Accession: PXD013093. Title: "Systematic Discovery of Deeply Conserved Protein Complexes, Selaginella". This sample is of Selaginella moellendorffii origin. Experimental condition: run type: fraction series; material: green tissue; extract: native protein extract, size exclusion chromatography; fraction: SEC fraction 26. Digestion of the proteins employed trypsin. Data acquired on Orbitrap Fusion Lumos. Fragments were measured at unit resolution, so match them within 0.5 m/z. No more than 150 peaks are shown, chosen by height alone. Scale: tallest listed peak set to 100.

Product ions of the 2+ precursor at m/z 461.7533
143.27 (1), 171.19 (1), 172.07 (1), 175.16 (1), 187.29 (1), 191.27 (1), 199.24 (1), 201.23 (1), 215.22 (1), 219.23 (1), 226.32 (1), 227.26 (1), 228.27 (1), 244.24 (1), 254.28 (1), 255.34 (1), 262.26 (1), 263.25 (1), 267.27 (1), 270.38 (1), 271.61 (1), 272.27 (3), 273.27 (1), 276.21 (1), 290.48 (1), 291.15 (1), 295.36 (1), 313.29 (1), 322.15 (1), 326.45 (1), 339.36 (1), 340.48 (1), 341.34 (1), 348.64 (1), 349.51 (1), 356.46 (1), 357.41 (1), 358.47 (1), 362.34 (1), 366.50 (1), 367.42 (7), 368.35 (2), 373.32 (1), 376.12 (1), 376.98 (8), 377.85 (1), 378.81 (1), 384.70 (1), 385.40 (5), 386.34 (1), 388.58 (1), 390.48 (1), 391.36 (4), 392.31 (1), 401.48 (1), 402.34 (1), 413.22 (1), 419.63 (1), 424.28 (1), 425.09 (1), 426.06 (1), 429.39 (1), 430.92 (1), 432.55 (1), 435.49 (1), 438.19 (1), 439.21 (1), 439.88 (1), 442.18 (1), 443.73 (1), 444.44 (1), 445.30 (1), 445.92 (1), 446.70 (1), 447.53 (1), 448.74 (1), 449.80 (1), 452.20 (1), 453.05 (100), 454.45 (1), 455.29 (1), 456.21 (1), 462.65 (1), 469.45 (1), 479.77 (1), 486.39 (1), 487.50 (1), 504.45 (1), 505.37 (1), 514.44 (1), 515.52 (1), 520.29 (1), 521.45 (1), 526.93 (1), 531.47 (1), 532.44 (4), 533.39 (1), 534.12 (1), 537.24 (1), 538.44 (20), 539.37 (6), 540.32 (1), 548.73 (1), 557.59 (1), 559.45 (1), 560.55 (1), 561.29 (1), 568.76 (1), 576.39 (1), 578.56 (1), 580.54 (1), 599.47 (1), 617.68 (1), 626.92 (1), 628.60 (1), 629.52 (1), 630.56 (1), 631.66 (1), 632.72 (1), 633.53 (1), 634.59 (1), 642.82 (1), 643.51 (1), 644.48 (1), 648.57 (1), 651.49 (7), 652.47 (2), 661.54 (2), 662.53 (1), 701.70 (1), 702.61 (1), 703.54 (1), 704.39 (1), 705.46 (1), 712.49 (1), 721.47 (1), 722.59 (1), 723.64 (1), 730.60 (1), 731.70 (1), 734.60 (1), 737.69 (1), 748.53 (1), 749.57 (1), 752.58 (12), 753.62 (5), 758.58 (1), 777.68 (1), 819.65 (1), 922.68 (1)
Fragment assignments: 272.27: b3 | 367.42: b4-H2O | 368.35: b4-H2O iso1 | 376.98: y6++ | 385.40: b4 | 386.34: b4 iso1 | 391.36: y3 | 392.31: y3 iso1 | 453.05: prec-H2O++ | 532.44: b5 | 533.39: b5 iso1 | 538.44: y4 | 539.37: y4 iso1 | 651.49: y5 | 652.47: y5 iso1 | 661.54: b6 | 662.53: b6 iso1 | 752.58: y6 | 753.62: y6 iso1
Plausible peptides:
1. GLTLFESR (99%)
Molecular formula: C41H67N11O13
Mass error: +0.1 ppm
Matched intensity: 88%
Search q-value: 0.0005
Order taken from the database: G1-L2, S7-R8